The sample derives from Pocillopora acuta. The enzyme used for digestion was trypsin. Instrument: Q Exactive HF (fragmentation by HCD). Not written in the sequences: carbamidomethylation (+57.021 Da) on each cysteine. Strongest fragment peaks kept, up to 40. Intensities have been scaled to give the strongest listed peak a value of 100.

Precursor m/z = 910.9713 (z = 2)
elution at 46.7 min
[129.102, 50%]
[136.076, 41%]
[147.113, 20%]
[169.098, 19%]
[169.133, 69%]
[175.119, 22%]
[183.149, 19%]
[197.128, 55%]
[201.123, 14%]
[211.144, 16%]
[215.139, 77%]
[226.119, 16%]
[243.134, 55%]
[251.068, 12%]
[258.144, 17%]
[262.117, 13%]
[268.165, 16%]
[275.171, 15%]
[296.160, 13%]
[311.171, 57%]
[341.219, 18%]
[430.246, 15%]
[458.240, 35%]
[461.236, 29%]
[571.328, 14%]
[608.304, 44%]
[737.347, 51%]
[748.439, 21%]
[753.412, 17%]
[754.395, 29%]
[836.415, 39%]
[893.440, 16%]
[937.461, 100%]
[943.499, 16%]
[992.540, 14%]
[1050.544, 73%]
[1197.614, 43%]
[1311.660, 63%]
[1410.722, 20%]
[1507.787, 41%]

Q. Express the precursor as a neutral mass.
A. The m/z less the proton mass (1.00728), all multiplied by 2, is 1819.928 Da.

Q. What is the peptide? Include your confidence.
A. EIAPVNFLTVEFGEQK
Assignment confidence: confident
Competing matches: none in contention

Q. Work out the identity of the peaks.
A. 129.102 (y1-H2O), 147.113 (y1), 169.098 (internal AP), 169.133 (internal PV-CO), 197.128 (internal PV), 201.123 (internal TV), 215.139 (a2), 243.134 (b2), 258.144 (y2-NH3), 262.117 (internal NF), 268.165 (internal APV), 275.171 (y2), 296.160 (b3-H2O), 311.171 (internal PVN), 458.240 (internal PVNF), 461.236 (y4), 608.304 (y5), 737.347 (y6), 754.395 (y13^2), 836.415 (y7), 937.461 (y8), 1050.544 (y9), 1197.614 (y10), 1311.660 (y11), 1410.722 (y12), 1507.787 (y13)